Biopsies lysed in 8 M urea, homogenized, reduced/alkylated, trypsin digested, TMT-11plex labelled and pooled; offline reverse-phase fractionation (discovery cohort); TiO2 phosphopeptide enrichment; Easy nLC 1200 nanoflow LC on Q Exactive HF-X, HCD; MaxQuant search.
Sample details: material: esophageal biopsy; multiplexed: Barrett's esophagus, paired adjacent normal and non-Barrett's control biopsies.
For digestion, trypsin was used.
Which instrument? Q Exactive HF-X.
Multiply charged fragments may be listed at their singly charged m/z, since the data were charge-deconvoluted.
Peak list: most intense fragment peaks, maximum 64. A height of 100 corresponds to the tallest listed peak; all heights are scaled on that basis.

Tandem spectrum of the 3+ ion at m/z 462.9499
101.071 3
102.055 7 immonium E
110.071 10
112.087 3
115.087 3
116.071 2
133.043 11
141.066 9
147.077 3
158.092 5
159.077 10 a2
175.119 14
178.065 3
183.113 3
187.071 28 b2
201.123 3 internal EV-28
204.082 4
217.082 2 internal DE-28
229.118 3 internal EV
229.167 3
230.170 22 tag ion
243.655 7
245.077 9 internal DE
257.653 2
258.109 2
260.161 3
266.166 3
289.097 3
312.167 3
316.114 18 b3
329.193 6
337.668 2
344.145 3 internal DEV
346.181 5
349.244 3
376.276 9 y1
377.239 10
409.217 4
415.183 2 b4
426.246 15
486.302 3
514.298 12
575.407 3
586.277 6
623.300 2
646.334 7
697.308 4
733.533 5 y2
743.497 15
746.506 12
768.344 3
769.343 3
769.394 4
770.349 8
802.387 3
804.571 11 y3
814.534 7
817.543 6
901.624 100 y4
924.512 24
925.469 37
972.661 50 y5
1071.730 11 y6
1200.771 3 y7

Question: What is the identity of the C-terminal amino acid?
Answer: Residue: lysine (K).

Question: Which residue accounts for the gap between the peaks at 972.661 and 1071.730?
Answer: Measured gap 99.069 versus residue mass 99.068: a match to valine (V).

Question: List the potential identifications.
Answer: {"ADEVAPAK[TMT6plex]K[TMT6plex]": "confident, 99%"}

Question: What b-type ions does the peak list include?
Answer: b2, b3 and b4.